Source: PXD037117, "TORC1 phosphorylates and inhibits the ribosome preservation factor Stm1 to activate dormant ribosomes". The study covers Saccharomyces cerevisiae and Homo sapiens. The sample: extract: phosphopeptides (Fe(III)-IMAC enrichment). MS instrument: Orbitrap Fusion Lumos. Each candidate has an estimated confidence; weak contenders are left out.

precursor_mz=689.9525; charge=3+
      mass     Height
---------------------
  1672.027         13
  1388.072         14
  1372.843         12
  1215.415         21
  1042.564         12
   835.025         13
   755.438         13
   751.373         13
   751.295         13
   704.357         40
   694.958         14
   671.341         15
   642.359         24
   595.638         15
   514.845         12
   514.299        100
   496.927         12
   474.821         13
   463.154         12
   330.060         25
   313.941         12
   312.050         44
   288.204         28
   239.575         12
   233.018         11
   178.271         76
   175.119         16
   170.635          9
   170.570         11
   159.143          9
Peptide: not identified
Measured neutral mass: 2066.836 Da